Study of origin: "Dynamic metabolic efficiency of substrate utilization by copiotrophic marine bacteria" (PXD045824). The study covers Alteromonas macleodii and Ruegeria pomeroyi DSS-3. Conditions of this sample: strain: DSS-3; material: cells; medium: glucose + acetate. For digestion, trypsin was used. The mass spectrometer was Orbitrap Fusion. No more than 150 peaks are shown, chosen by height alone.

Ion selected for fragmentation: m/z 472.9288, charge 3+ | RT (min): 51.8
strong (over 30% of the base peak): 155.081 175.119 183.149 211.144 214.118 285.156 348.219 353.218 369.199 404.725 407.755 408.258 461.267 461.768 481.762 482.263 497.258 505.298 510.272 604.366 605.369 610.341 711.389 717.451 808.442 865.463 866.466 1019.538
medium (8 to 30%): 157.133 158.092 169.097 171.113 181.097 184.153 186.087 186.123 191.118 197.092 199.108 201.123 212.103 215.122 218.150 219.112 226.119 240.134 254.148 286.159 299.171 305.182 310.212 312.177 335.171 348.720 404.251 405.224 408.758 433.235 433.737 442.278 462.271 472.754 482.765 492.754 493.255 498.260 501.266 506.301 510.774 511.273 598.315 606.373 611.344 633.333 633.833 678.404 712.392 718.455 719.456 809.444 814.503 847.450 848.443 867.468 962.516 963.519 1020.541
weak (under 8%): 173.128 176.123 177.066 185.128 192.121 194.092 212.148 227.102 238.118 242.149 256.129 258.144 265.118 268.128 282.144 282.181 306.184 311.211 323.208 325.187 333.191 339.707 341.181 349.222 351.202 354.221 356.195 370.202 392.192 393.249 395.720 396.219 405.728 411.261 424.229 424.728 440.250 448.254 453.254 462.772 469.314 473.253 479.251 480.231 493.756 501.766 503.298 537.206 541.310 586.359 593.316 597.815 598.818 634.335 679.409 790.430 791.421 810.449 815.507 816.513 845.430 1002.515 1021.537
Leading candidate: VNAIGPGPTLQGHR - 0.99
PTMs: none; Elemental formula: C61H101N21O18; Precursor mass error: +0.9 ppm; Share of listed intensity explained: 51%; Cleavages seen: 12 of 13; Protein match: Oxidoreductase, short chain dehydrogenase/reductase family (SPO3638, Q5LMC6); Position in protein: 185-198; Precursor neutral mass: 1415.765 Da; Order taken from the database: V1-N2
Peak labels: 214.118 = b2; 865.463 = y8; 285.156 = b3; 481.762 = y9^2+; 497.258 = y4; 808.442 = y7; 510.272 = y10^2+; 175.119 = y1; 404.725 = y7^2+; 369.199 = y3; 866.466 = y8 isotope; 610.341 = y5; 1019.538 = y10; 482.263 = y9^2+ isotope; 155.081 = GP internal; 711.389 = y6; 510.774 = y10^2+ isotope; 433.235 = y8^2+; 197.092 = b2-NH3; 186.087 = NA internal; 809.444 = y7 isotope; 158.092 = y1-NH3; 1020.541 = y10 isotope; 405.224 = y7^2+ isotope; 962.516 = y9; 157.133 = AI-CO internal; 212.103 = GPG internal; 199.108 = PT internal; 498.260 = y4 isotope; 611.344 = y5 isotope; 171.113 = IG internal; 963.519 = y9 isotope; 433.737 = y8^2+ isotope; 712.392 = y6 isotope; 186.123 = a2; 299.171 = NAI internal; 848.443 = y8-NH3; 511.273 = y10^2+ 2nd isotope; 482.765 = y9^2+ 2nd isotope; 867.468 = y8 2nd isotope; 215.122 = b2 isotope; 501.266 = y10-H2O^2+; 312.177 = y2; 847.450 = y8-H2O; 286.159 = b3 isotope; 181.097 = PT-H2O internal; 370.202 = y3 isotope; 501.766 = y10-H2O^2+ isotope; 1021.537 = y10 2nd isotope; 634.335 = PTLQGH internal; 480.231 = y4-NH3; 185.128 = AI internal; 424.229 = y8-H2O^2+; 238.118 = GPT-H2O internal; 256.129 = GPT internal; 810.449 = y7 2nd isotope; 791.421 = y7-NH3; 268.128 = b3-NH3; 790.430 = y7-H2O; 405.728 = y7^2+ 2nd isotope; 242.149 = LQ internal; 440.250 = PTLQ internal; 395.720 = y7-H2O^2+; 396.219 = y7-H2O^2+ isotope; 1002.515 = y10-NH3; 356.195 = y6^2+; 325.187 = IGPG internal; 424.728 = y8-H2O^2+ isotope; 593.316 = y5-NH3; 176.123 = y1 isotope